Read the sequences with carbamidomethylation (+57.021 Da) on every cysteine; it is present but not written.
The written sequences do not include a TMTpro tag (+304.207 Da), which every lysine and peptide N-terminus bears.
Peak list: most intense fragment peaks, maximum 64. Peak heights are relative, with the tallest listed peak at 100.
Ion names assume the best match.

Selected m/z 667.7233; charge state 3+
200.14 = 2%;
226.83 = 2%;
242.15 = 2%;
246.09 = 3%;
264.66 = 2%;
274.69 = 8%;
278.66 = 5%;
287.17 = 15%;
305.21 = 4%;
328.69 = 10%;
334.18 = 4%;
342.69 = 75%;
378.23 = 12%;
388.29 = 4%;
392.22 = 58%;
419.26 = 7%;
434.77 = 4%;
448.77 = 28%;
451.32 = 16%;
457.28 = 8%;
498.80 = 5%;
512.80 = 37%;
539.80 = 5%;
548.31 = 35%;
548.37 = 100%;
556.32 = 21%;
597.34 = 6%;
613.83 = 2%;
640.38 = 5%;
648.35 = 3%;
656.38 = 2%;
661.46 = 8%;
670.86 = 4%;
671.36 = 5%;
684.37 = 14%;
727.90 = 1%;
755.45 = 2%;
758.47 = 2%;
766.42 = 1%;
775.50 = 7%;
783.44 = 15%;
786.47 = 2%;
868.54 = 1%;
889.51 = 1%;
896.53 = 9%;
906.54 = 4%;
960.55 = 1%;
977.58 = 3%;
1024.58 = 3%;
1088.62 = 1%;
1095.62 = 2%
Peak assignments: y1+ at 451.32, y2+ at 548.37, y2++ at 274.69, y3+ at 661.46, y4+ at 775.50, y5+ at 906.54, y6+ at 977.58, b1+ at 419.26, b2+ at 556.32, b2++ at 278.66, b3+ at 684.37, b3++ at 342.69, b4+ at 783.44, b4++ at 392.22, b5+ at 896.53, b5++ at 448.77, b6+ at 1024.58, b6++ at 512.80, b7+ at 1095.62, b7++ at 548.31, b8++ at 613.83, b9++ at 670.86, y4-NH3+ at 758.47, y5-NH3+ at 889.51, y6-NH3+ at 960.55, b3-NH3++ at 334.18, b4-NH3+ at 766.42, b7-NH3++ at 539.80, a3+ at 656.38, a4+ at 755.45, a5+ at 868.54, int. LQ at 242.15, int. MN at 246.09, tag ion at 305.21, b9++ isotope at 671.36
Candidates, best first:
#1 NHQVLQAMNLPK - high
Modified residues: only the fixed ones
Chemical formula: C76[13C]14H151N21[15N]4O23S
Precursor mass error: -0.3 ppm
Intensity explained: 86%
Protein: Probable cytochrome C-type biogenesis protein (Bd1606, Q6MMM1)
Position in protein: 85-96
Observed mass: 2000.148 Da
Stretches of unproven order: none

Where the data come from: Species: Bdellovibrio bacteriovorus HD100. Sample details: strain: HD100 and K-12 MG1655; material: cell pellet; genotype: wild type; medium: Ca/HEPES buffer. Enzyme used for proteolysis: trypsin. For these measurements the instrument was Orbitrap Fusion Lumos.